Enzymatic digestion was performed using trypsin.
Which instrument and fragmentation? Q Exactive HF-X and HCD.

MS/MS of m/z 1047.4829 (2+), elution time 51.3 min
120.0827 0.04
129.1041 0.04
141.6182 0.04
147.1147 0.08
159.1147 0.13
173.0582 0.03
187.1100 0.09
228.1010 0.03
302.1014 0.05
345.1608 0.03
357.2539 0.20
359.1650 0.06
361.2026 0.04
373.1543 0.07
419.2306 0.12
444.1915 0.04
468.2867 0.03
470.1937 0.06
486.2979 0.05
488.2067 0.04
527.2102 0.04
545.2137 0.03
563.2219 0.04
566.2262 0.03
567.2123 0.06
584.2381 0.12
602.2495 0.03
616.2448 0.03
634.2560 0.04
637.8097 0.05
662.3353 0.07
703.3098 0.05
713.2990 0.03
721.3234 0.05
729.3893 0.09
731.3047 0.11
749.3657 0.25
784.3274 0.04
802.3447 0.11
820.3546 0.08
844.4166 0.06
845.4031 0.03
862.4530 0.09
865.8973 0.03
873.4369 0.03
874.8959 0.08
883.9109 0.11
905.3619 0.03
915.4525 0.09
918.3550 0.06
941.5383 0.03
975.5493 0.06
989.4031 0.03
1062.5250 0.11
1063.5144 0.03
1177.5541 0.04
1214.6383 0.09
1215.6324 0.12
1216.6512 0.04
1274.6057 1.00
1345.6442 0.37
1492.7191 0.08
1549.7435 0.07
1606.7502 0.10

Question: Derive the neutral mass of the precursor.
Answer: Evaluating 2 × (m/z − 1.00728) gives 2092.951 Da.

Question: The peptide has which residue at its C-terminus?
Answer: Lysine, written K.

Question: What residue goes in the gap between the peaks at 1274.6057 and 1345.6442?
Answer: Observed 71.0385, residue mass 71.0371, matched to alanine (A).

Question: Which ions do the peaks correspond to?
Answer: 147.1147 is y1+ +K | 357.2539 is y3+ +PL | 486.2979 is y4+ +E | 729.3893 is y6+ +NE | 844.4166 is y7+ +D | 915.4525 is y8+ +A | 1062.5250 is y9+ +F | 1177.5541 is y10+ +D | 1274.6057 is y11+ +P | 637.8097 is y11++ | 1345.6442 is y12+ +A | 1492.7191 is y13+ +F | 1549.7435 is y14+ +G | 1606.7502 is y15+ +G | 187.1100 is b2+ +SV | 359.1650 is b4+ +GD | 488.2067 is b5+ +E | 602.2495 is b7+ +GG | 820.3546 is b9+ +FA | 129.1041 is y1-H2O+ | 468.2867 is y4-H2O+ | 470.1937 is b5-H2O+ | 584.2381 is b7-H2O+ | 731.3047 is b8-H2O+ | 802.3447 is b9-H2O+ | 159.1147 is a2+ | 173.0582 is internal-GD | 302.1014 is internal-GDE | 120.0827 is imm(F)

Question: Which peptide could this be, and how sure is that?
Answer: SVGDEGGFAPDFADNEEPLK
Assignment confidence: 0.99